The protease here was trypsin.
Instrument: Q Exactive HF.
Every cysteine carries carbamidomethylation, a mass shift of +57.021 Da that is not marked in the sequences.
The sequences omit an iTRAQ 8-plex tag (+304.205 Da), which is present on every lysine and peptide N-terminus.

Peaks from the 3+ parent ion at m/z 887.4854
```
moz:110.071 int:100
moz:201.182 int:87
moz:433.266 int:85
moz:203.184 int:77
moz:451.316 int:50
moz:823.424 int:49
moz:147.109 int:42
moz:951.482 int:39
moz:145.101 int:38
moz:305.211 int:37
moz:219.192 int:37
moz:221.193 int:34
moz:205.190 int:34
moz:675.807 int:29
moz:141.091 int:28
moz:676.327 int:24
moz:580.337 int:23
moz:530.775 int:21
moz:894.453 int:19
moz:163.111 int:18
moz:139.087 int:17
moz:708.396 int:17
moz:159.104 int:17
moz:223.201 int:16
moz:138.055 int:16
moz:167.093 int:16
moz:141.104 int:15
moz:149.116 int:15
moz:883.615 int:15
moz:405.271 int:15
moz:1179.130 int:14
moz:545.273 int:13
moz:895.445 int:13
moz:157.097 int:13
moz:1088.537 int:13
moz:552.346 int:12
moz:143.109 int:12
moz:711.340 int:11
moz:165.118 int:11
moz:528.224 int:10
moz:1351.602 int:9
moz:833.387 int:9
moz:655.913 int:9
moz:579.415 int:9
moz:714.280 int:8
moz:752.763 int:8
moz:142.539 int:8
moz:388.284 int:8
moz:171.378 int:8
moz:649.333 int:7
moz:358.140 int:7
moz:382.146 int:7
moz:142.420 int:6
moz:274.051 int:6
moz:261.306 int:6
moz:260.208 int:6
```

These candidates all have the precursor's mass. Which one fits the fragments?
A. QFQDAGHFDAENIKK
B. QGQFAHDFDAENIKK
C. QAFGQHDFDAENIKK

A, sequence QFQDAGHFDAENIKK. b and y ions matched to peaks: 11 for A, 6 for B and 7 for C.

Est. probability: 99%
Fragment annotation:
110.07 imm. H
433.27 b1
451.32 y1
823.42 b4
951.48 b6
305.21 whole tag
580.34 b2
894.45 b5
708.40 b3
883.62 y2
405.27 a1
1088.54 b7
552.35 a2
711.34 b10 2+
655.91 y6 2+